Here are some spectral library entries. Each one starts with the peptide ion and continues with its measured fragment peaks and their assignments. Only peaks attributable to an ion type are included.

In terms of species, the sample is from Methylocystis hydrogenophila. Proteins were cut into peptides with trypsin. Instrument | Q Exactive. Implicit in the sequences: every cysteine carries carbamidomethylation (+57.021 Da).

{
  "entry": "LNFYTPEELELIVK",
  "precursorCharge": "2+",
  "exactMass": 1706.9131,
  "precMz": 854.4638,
  "peakList": [[120.081,314,"immonium F"],[129.103,89,"y(1)-H2O"],[136.076,253,"immonium Y"],[147.113,84,"y(1)"],[200.139,97,"a(2)"],[211.107,133,"b(2)-NH3"],[228.134,914,"b(2)"],[234.124,108,"internal NF-CO"],[246.181,94,"y(2)"],[262.119,107,"internal NF"],[265.118,72,"internal YT"],[283.144,135,"internal FY-CO"],[311.140,114,"internal FY"],[356.144,95,"internal PEE"],[375.203,430,"b(3)"],[412.187,90,"internal FYT"],[425.183,93,"internal NFY"],[469.230,75,"internal PEEL"],[472.348,117,"y(4)"],[535.313,134,"y(9)(2+)"],[598.269,122,"internal PEELE"],[639.312,75,"b(5)"],[711.354,267,"internal PEELEL"],[843.517,68,"y(7)"],[1069.614,999,"y(9)"],[1170.664,414,"y(10)"],[1333.730,262,"y(11)"],[1480.785,93,"y(12)"]]
}
Probability: 0.99

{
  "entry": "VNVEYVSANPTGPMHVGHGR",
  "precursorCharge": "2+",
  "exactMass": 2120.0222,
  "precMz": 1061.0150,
  "peakList": [[214.118,292,"b(2)"],[232.141,120,"y(2)"],[313.187,172,"b(3)"],[343.161,110,"internal NVE"],[392.181,116,"internal VEY"],[426.221,302,"y(4)"],[442.229,206,"b(4)"],[506.224,150,"internal NVEY"],[525.291,134,"y(5)"],[573.290,80,"y(11)(2+)"],[588.268,109,"b(5)-NH3"],[605.292,265,"b(5)"],[662.351,112,"y(6)"],[704.362,143,"b(6)"],[709.343,129,"y(14)(2+)"],[758.876,91,"y(15)(2+)"],[840.400,120,"y(16)(2+)"],[890.438,166,"y(8)"],[947.458,218,"y(9)"],[1048.506,83,"y(10)"],[1052.021,154,"p-H2O(2+)"],[1052.514,404,"p-NH3(2+)"],[1145.563,999,"y(11)"],[1259.603,436,"y(12)"],[1330.645,259,"y(13)"],[1417.675,705,"y(14)"],[1516.746,228,"y(15)"],[1679.796,118,"y(16)"]]
}
Probability: 0.99